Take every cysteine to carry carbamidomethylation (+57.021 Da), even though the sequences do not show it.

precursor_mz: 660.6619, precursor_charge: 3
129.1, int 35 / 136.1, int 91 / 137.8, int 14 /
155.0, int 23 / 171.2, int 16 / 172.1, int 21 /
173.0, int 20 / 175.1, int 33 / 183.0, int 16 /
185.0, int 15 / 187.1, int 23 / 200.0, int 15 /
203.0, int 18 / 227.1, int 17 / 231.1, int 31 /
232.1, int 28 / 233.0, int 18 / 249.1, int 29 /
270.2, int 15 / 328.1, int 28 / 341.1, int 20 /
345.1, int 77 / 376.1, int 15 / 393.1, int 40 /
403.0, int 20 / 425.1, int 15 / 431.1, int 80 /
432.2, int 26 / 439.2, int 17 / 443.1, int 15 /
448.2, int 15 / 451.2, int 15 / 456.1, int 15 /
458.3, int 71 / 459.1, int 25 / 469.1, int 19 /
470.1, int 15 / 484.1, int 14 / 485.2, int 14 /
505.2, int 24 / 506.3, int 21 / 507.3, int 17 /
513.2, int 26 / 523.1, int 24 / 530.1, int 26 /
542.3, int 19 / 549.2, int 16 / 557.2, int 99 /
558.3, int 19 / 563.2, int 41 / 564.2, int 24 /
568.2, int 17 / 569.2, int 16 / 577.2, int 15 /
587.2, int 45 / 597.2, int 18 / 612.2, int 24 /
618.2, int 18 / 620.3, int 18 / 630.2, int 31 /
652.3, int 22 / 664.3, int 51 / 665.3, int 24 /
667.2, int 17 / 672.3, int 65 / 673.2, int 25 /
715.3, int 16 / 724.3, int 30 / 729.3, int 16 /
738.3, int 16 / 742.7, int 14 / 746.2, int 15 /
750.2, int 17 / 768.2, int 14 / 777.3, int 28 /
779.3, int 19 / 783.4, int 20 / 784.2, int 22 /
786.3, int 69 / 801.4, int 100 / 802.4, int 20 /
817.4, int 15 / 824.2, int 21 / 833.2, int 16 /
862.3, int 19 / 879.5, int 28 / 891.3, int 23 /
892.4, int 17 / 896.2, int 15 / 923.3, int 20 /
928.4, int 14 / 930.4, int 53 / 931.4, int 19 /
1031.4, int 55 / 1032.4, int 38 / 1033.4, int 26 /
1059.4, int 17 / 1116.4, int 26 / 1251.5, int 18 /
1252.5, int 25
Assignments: 136.1 [imm(Y)]; 172.1 [a2]; 175.1 [y1]; 183.0 [b2-NH3]; 200.0 [b2]; 232.1 [y2]; 328.1 [y3-NH3]; 345.1 [y3]; 458.3 [y4]; 459.1 [y4 13C]; 484.1 [b5-NH3]; 557.2 [y5]; 558.3 [y5 13C]; 612.2 [b6-H2O]; 630.2 [b6]; 672.3 [y6]; 673.2 [y6 13C]; 729.3 [b7]; 786.3 [b8]; 801.4 [y7]; 802.4 [y7 13C]; 891.3 [y16²⁺]; 930.4 [y8]; 1031.4 [y9]; 1032.4 [y9 13C]; 1251.5 [y11]
Candidate: QAPGFEVGYTEEDVILGR [near certain, 99%]
Modifications: none; Chemical formula: C88H134N22O30; Calculated mass: 1978.9636 Da; Precursor mass error: +0.1 ppm; Matched intensity: 40%; Cleavages seen: 13 of 17; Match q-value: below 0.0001; Protein: Carboxymethylenebutenolidase (Tery_2503, Q111W4); Precursor neutral mass: 1978.964 Da

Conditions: Taxonomy: Trichodesmium erythraeum IMS101. Experimental condition: strain: IMS101. Protease used: trypsin. Instrument | Orbitrap Fusion. Fragments were measured at unit resolution, so match them within 0.5 m/z.